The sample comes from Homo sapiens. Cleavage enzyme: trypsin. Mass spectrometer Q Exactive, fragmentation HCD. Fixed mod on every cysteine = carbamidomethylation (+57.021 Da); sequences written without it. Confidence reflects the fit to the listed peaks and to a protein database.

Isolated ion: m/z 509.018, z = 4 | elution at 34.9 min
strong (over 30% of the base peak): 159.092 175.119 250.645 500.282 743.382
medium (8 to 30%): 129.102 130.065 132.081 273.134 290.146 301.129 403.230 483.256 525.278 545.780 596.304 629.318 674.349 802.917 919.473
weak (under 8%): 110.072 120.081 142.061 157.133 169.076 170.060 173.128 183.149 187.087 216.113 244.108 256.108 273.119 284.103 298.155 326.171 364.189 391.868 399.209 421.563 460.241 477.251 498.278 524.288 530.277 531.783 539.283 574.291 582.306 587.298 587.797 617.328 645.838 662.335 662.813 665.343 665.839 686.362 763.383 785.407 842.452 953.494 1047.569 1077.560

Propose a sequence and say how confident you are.
#1 NWKPGRVDHTVGWPLDR 98%

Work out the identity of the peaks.
y1 175.119
y2 290.146
y3 403.230
y4 500.282
y4++ 250.645
y5 686.362
y6 743.382
y7 842.452
y14++ 802.917
b2 301.129
b8 953.494
b8++ 477.251
b9++ 545.780
b9+++ 364.189
b10++ 596.304
b11++ 645.838
b12++ 674.349
y2-NH3 273.119
y4-NH3 483.256
y9-H2O++ 531.783
b2-NH3 284.103
b10-H2O++ 587.298
b12-H2O++ 665.343
b12-NH3++ 665.839
a2 273.134
internal-GW-CO 216.113
internal-GW 244.108
internal-PLD 326.171
internal-PGRVD 525.278
internal-PGRVDH 662.335
imm. H 110.072
imm. W 159.092
b10-H2O++ isotope 587.797

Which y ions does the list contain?
y1, y2, y3, y4, y5, y6, y7 and y14.